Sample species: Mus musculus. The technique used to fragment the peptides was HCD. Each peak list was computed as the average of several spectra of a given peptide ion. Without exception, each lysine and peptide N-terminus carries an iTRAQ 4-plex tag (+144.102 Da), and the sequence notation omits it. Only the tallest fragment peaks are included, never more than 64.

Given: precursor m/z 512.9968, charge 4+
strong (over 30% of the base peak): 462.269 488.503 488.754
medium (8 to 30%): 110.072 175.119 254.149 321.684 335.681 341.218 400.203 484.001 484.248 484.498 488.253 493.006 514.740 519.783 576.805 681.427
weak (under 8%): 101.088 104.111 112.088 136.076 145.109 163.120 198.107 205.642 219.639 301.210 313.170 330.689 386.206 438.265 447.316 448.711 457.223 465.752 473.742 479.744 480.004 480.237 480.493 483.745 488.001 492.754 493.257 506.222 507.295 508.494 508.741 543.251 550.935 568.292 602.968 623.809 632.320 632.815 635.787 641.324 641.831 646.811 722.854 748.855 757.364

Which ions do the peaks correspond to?
175.119: y1 +R
447.316: y2 +K
681.427: y4 +PH
341.218: y4^2+
462.269: y7^2+ +GGQ
519.783: y8^2+ +D
576.805: y9^2+ +N
641.324: y10^2+ +E
722.854: y11^2+ +Y
301.210: b1 +R
438.265: b2 +H
219.639: b2^2+
568.292: y9-NH3^2+
632.320: y10-H2O^2+
632.815: y10-NH3^2+
757.364: y12-H3PO4^2+
507.295: b3-H3PO4
254.149: b3-H3PO4^2+
335.681: b4-H3PO4^2+
400.203: b5-H3PO4^2+
457.223: b6-H3PO4^2+
514.740: b7-H3PO4^2+
543.251: b8-H3PO4^2+
635.787: b10-H3PO4^2+
488.503: p-H3PO4^4+
508.494: p-H2O^4+
508.741: p-NH3^4+
110.072: immonium H
112.088: immonium R-NH3
136.076: immonium Y
145.109: tag ion
488.754: p-H3PO4^4+ isotope
641.831: y10^2+ isotope

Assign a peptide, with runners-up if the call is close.
RHS[+79.9663]YENDGGQPHKR, 0.99

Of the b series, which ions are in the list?
b1 and b2.

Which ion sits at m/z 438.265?
For m/z 438.265, the assignment is b2: the first 2 residues (RH), charge 1+.

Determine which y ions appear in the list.
y1, y2, y4, y7, y8, y9, y10 and y11.